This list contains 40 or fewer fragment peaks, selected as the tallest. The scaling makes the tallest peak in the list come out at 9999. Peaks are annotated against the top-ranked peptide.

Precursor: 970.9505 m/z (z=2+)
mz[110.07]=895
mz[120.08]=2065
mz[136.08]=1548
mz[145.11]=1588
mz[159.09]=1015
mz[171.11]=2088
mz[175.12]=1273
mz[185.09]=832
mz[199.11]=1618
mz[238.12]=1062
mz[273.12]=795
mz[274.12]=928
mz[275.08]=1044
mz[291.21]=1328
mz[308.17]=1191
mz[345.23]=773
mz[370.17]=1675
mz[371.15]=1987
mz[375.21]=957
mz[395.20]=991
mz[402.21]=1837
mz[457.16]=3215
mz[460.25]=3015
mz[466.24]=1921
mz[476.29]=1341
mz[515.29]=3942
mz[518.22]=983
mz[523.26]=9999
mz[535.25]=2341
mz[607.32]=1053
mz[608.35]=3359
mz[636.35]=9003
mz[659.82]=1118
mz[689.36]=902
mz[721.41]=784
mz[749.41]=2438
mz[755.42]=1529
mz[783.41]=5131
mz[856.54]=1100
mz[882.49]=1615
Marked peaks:
y5+	535.25
b1+	308.17
b2+	395.20
b3+	466.24
b4+	523.26
b5+	636.35
b6+	783.41
b7+	882.49
y5-NH3+	518.22
a5+	608.35
a6+	755.42
int(GL)	171.11
int(SP)	185.09
int(PT)	199.11
int(TGN)	273.12
int(C(cam)N)	275.08
int(PTGN)	370.17
imm F	120.08
imm Y	136.08
tag ion	145.11
Proposed sequence: (itraq4)-YSAGLFVC(cam)NYSPTGNF
Estimated confidence: secure
Competing matches: none in contention
Theoretical neutral mass: 1939.8896 Da
Share of listed intensity explained: 62%
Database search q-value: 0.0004
Protein's organism: Mus musculus
Observed mass: 1939.886 Da
Peptide ends: one end was not made by the enzyme

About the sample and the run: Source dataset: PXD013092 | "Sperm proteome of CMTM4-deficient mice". The sample comes from Mus musculus. Recorded for this sample: material: sperm; itraq mix: Cmtm4 knockout and wild type. The protease used was trypsin. MS instrument: Q Exactive.